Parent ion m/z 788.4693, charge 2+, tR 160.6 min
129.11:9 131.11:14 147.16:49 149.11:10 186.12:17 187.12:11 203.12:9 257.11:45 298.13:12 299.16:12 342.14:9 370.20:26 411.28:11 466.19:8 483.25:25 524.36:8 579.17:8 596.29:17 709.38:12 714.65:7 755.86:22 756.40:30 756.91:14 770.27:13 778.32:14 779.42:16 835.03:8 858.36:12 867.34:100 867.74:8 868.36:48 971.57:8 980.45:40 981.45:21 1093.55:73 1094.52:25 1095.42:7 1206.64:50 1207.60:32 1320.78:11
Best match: GQAIILLPFFTSLR, 0.99
Mods: none
Chemical formula: C76H122N18O18
Mass error: +3.5 ppm
Measured neutral mass: 1574.924 Da
Residues the ladder does not order: G1-Q2, F9-R14
Peak assignments: 186.12 = b2+, 257.11 = b3+, 342.14 = a4+, 370.20 = b4+, 466.19 = b5-NH3+, 483.25 = b5+, 579.17 = b6-NH3+, 596.29 = b6+, 709.38 = b7+, 770.27 = y6+, 779.42 = parent-H2O++, 867.34 = y7+, 980.45 = y8+, 981.45 = y8+ M+1, 1093.55 = y9+, 1094.52 = y9+ M+1, 1206.64 = y10+, 1207.60 = y10+ M+1

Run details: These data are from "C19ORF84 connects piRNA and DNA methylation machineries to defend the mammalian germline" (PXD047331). The sample analysed here came from Mus musculus. Peptides were produced with trypsin as the protease. Recorded with HCD fragmentation (instrument: Orbitrap Fusion Lumos). Fragment masses are of low resolution, good to about 0.5 m/z.